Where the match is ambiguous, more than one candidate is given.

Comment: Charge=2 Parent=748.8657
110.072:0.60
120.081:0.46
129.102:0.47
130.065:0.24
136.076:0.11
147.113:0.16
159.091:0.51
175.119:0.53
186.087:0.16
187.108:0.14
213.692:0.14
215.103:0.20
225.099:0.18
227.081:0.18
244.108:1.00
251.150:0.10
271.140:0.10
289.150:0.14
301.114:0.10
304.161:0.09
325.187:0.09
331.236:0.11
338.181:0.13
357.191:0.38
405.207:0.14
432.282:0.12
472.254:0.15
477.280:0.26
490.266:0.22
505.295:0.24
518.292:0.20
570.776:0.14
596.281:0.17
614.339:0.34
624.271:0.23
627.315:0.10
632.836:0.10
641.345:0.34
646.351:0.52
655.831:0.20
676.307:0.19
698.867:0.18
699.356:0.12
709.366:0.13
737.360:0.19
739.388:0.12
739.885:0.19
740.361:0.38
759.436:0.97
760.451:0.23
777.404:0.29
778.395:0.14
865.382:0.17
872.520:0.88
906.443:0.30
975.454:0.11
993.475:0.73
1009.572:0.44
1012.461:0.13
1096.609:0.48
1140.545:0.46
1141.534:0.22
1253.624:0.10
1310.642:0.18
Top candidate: WGLFSEYHSSRK
Estimated probability: 0.99
Modifications: none
Chemical formula: C69H97N19O19
Monoisotopic mass: 1495.7208 Da
Precursor mass error: -2.6 ppm
Backbone bonds with an ion: 9 of 11
Protein's organism: Dreissena polymorpha
Residues whose order the peaks leave open: S9-R11
Peak annotations: 147.113 = y1, 477.280 = y4, 614.339 = y5, 777.404 = y6, 906.443 = y7, 993.475 = y8, 1140.545 = y9, 570.776 = y9^2+, 1253.624 = y10, 627.315 = y10^2+, 1310.642 = y11, 655.831 = y11^2+, 244.108 = b2, 357.191 = b3, 129.102 = y1-H2O, 975.454 = y8-H2O, 865.382 = b7-H2O, 740.361 = precursor-NH3^2+, 225.099 = int(HS), 110.072 = imm H, 120.081 = imm F, 136.076 = imm Y, 159.091 = imm W
Likely interfering peptide: VDGQSHLIQLTER (2+, m/z 748.40): 175.119 = y1, 215.103 = b2, 304.161 = y2, 405.207 = y3, 518.292 = y4, 624.271 = b6, 646.351 = y5, 737.360 = b7, 759.436 = y6, 872.520 = y7, 1009.572 = y8, 1096.609 = y9

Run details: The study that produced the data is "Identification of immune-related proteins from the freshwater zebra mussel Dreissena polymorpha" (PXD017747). This sample is of Dreissena polymorpha origin. The protease here was trypsin. Acquisition instrument: Q Exactive HF.